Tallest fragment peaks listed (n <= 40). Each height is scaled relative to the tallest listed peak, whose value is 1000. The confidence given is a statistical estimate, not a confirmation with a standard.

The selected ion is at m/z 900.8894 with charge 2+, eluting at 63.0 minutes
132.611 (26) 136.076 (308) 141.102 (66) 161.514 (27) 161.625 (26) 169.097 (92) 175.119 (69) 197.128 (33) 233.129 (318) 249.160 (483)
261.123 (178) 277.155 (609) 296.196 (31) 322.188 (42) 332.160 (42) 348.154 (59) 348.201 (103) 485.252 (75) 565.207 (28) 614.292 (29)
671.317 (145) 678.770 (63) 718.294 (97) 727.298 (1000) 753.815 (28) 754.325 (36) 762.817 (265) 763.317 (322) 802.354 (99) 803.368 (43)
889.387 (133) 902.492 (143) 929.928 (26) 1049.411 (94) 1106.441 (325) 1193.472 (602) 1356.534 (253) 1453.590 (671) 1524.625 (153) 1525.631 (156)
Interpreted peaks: 136.076 (immonium Y), 141.102 (internal AP-CO), 169.097 (internal AP), 175.119 (y1), 233.129 (internal PY-CO), 249.160 (a2), 261.123 (internal PY), 277.155 (b2), 322.188 (y2), 332.160 (internal APY), 348.154 (internal PYS), 485.252 (y3), 565.207 (internal PYSGC[Carbamidomethyl]), 614.292 (y4), 671.317 (y5), 678.770 (y11²⁺), 718.294 (y12-H2O²⁺), 727.298 (y12²⁺), 753.815 (y13-H2O²⁺), 762.817 (y13²⁺), 763.317 (y13²⁺+i), 802.354 (y6), 889.387 (y7), 1049.411 (y8), 1106.441 (y9), 1193.472 (y10), 1356.534 (y11), 1453.590 (y12), 1524.625 (y13), 1525.631 (y13+i)
Call: YLAPYSGC[Carbamidomethyl]SMGEYFR, probability 0.99
Calculated mass: 1799.7647 Da
Precursor error: -0.3 ppm
Share of listed intensity explained: 93%
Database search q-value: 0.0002
Source protein: ATP synthase F(1) complex subunit alpha, mitochondrial (Atp5f1a, Q03265)
Position in protein: 287-301
Protein's organism: Mus musculus
Measured neutral mass: 1799.764 Da
Cleavage: one end was not made by the enzyme
Residues the ladder does not order: Y1-L2

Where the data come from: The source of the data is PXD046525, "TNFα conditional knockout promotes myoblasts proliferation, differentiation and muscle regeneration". The sample under study is from Mus musculus. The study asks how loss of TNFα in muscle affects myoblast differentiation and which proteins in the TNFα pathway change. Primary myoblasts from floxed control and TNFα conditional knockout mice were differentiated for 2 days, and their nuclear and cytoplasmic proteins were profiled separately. Conditions of this sample: material: primary myoblasts; genotype: floxed control (Tnf flox); time: 2 days differentiation; extract: cytoplasmic protein fraction. Proteolysis: trypsin. Spectra were acquired by HCD fragmentation; the instrument was Orbitrap Exploris 480.